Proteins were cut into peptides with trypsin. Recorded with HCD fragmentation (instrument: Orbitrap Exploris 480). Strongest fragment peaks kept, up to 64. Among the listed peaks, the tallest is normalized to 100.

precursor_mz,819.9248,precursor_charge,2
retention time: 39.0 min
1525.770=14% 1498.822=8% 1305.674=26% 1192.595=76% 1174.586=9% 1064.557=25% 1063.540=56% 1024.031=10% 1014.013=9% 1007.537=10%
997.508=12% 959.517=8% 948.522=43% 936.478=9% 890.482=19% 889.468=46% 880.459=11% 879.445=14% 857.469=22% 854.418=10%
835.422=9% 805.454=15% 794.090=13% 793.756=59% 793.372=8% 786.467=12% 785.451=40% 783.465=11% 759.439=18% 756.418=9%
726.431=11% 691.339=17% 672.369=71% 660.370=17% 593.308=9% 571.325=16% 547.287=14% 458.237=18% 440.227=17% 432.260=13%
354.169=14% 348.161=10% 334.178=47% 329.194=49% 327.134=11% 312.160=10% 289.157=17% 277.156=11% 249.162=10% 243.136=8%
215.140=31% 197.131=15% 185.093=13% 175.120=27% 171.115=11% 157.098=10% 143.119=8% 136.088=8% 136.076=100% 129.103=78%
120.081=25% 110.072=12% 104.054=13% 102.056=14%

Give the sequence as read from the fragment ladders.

The neutral mass calculated from the precursor m/z 819.9248 and charge 2+ is 1637.835 Da.

y series (read from the C-terminus; start 19.018, water plus a proton):
y1 175.120: +156.102 = R
y3 329.194: +154.074 = a mass that would fit G + P
y4 458.237: +129.043 = E
y5 571.325: +113.088 = L/I
y6 672.369: +101.044 = T
y7 785.451: +113.082 = L/I
y8 948.522: +163.071 = Y
y9 1063.540: +115.018 = D
y10 1192.595: +129.055 = E
y11 1305.674: +113.079 = L/I
y13 1525.770: +220.096 = a mass that would fit G + Y
From the last y ion to the intact peptide (MH+): 113.07 = L/I

Take a proton (1.007) as the start and read the b series from the N-terminus:
b2 171.115: +170.108 = a mass that would fit A + V, or G + L/I
b3 334.178: +163.063 = Y
b(n) 691.339: +357.161 = a stretch of undetermined residues

From b 171.115, y 1525.770 and the neutral mass: 57.04 = G

Result: LGYLEDYLTLE[154.074 Da]R, incomplete where a mass is shown. Leu and Ile weigh the same, so both are written L.

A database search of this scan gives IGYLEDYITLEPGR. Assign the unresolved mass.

154.074 = PG (calculated 154.074)
Calculated mass 1637.830 Da; observed 1637.835 Da.

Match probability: 0.99
Labelled peaks: E immonium at 102.06, Y immonium at 136.08, a2 at 143.12, b2 at 171.12, y1 at 175.12, internal IT-H2O at 197.13, internal IT at 215.14, internal LE at 243.14, internal YL-CO at 249.16, internal YL at 277.16, y3 at 329.19, b3 at 334.18, y4-H2O at 440.23, y4 at 458.24, y5 at 571.33, y6 at 672.37, b6 at 691.34, y7 at 785.45, y8 at 948.52, y9 at 1063.54, y10-H2O at 1174.59, y10 at 1192.60, y11 at 1305.67, y13 at 1525.77